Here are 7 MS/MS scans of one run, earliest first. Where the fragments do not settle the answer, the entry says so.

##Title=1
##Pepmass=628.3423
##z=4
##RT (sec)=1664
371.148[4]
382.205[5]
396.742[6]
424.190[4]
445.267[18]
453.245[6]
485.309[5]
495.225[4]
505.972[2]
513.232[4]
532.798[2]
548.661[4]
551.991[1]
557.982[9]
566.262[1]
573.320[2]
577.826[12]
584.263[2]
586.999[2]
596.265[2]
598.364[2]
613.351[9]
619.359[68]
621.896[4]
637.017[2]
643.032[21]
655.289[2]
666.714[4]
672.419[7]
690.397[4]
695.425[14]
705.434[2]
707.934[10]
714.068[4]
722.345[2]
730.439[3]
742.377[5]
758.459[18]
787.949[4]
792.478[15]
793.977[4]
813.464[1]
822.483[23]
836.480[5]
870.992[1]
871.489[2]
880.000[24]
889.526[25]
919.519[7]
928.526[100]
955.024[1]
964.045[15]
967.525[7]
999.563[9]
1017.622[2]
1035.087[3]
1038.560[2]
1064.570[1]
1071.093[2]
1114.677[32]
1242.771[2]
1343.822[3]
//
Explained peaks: y(5) (598.364), y(6) +P (695.425), y(7) +P (792.478), y(7)++ (396.742), y(8) +P (889.526), y(8)++ (445.267), y(9) +K (1017.622), y(10) +P (1114.677), y(11) +K (1242.771), y(11)++ (621.896), y(12) +T (1343.822), y(12)++ (672.419), y(13)++ +A (707.934), y(14)++ +T (758.459), y(14)+++ (505.972), y(15)++ +A (793.977), y(16)++ +G (822.483), y(16)+++ (548.661), y(17)++ +D (880.000), y(17)+++ (586.999), y(18)++ +P (928.526), y(18)+++ (619.359), y(19)++ +A (964.045), y(19)+++ (643.032), y(20)++ +A (999.563), y(20)+++ (666.714), y(21)++ +A (1035.087), y(21)+++ (690.397), y(22)+++ +A (714.068), y(24)++++ +PA (577.826), b(6) (513.232), b(7) +A (584.263), y(17)-H2O++ (870.992), y(17)-NH3++ (871.489), y(18)-H2O++ (919.519), b(5)-H2O (424.190), b(6)-H2O (495.225), b(7)-H2O (566.262), int PAAAAA (453.245)
Proposed sequence: DSPAAAAAPDGATATKPKPPPIGPK(fo)R
Certainty: medium

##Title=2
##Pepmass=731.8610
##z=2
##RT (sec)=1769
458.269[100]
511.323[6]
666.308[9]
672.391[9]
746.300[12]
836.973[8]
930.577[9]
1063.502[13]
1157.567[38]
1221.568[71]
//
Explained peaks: y(4) (458.269), y(6) +TI (672.391), y(9) +DEM(ox) (1063.502), y(11) +GT (1221.568), y(11)-CH4SO (1157.567), y(12)-H2O++ (666.308)
Proposed sequence: IQGTDEM(ox)TIPDVK
Certainty: fairly high

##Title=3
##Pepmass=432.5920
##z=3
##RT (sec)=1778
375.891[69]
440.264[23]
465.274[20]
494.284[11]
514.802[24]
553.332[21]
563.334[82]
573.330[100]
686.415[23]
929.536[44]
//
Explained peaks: y(5) (573.330), y(6) +L (686.415), y(8) +DK (929.536), y(8)++ (465.274), y(9)++ +V (514.802), y(10)++ +P (563.334), y(10)+++ (375.891)
Proposed sequence: AVPVDKLPLESK
Certainty: fairly high

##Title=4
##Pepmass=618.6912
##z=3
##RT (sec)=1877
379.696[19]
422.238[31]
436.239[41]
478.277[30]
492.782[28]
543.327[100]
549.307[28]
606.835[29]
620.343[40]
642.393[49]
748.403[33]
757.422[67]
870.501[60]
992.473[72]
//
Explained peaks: y(5) (543.327), y(6) +V (642.393), y(7) +D (757.422), y(8) +I (870.501), b(6)++ (379.696), b(7)++ +I (436.239), b(8)++ +I (492.782), b(10)++ +ID (606.835)
Proposed sequence: KPAM(ox)K(cam)EIIIDVPLASR
Certainty: very low
Next best: K(cam)PAM(ox)KEIIIDVPLASR [very low]; (cam)-KPAM(ox)KEIIIDVPLASR [very low]
The fragments leave the site open.

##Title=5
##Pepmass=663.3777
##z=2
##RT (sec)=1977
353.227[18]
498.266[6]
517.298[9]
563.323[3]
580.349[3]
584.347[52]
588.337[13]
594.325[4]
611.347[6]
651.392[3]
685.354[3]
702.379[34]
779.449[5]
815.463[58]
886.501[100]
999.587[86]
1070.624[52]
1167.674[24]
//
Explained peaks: y(4) (517.298), y(5) +A (588.337), y(6) +N (702.379), y(7) +L (815.463), y(8) +A (886.501), y(9) +L (999.587), y(10) +A (1070.624), y(11) +P (1167.674), y(11)++ (584.347), y(6)-NH3 (685.354), y(12)-NH3++ (611.347), int PALALN (580.349)
Proposed sequence: SAPALALNAQIEK
Certainty: high

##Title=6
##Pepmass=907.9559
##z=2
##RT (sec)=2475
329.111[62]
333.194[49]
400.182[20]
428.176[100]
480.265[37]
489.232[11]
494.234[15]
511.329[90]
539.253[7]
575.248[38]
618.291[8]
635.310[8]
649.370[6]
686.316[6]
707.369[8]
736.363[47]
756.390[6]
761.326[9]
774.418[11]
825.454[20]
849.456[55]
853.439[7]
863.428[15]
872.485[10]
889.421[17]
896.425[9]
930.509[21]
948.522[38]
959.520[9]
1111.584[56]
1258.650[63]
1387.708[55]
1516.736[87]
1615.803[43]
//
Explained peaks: y(5) (635.310), y(6) +T (736.363), y(7) +I (849.456), y(8) +V (948.522), y(9) +Y (1111.584), y(10) +F (1258.650), y(11) +E (1387.708), y(12) +E (1516.736), y(13) +V (1615.803), y(5)-NH3 (618.291), y(8)-H2O (930.509), y(14)-H2O++ (863.428), b(5)-H2O (539.253), b(6)-H2O (686.316)
Proposed sequence: AQVEEFYVITW(kyn)NSPK
Certainty: fairly high

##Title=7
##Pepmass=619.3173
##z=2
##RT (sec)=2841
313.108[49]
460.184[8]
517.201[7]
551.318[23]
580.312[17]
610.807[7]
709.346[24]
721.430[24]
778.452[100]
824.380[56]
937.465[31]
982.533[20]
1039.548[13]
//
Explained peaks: y(5) (551.318), y(7) +GL (721.430), y(8) +G (778.452), y(10) +GF (982.533), y(11) +G (1039.548), b(4) (313.108), b(5) +F (460.184), b(6) +G (517.201), precursor-NH3++ (610.807)
Proposed sequence: S(-h2o)EGGFGGLGSLFK
Certainty: medium
Next best: SE(-h2o)GGFGGLGSLFK [very low]
The fragments leave the site open.

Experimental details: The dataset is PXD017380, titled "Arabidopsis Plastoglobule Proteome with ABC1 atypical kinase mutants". Origin (species): Arabidopsis thaliana. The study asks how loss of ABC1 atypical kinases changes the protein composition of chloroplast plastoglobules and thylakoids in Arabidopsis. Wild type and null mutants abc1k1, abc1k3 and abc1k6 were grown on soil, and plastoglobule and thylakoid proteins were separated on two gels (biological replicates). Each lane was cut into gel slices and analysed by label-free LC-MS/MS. Digestion protease: trypsin. For these measurements the instrument was Q Exactive.